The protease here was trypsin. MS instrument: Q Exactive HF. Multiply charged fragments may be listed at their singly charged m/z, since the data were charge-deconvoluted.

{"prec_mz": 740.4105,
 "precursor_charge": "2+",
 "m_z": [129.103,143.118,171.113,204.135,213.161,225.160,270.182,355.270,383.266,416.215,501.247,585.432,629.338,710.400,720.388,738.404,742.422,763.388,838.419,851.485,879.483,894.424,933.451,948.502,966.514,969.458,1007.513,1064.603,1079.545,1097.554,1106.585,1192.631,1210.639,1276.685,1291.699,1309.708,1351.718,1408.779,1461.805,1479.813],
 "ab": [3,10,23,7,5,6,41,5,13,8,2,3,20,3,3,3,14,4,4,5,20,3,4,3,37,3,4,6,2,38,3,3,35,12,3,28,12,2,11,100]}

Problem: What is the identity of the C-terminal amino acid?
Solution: Lysine, symbol K.

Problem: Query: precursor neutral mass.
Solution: That works out to 1478.806 Da: (m/z − 1.00728) × 2.

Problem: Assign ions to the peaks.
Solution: y2 +GK (204.14), y4 +PD (416.22), y6 +GR (629.34), y7 +L (742.42), y8 +H (879.48), y9 +S (966.51), y10 +M (1097.55), y11 +L (1210.64), y12 +V (1309.71), y13 +V (1408.78), b2 +AV (171.11), b3 +V (270.18), b4 +L (383.27), b7 +MSH (738.40), b8 +L (851.49), b10 +GR (1064.60), b12 +PD (1276.69), y1-H2O (129.10), y9-H2O (948.50), y10-H2O (1079.55), y11-H2O (1192.63), y12-H2O (1291.70), b7-H2O (720.39), a2 (143.12), a4 (355.27), a7 (710.40), precursor (1479.81), internal VL (213.16)

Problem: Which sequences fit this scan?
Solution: AVVLMSHLGRPDGK
Estimated confidence: 99%
Runners-up: none

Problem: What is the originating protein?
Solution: Phosphoglycerate kinase (SMACR_03048, A0A8S8ZW14), residues 58 to 71.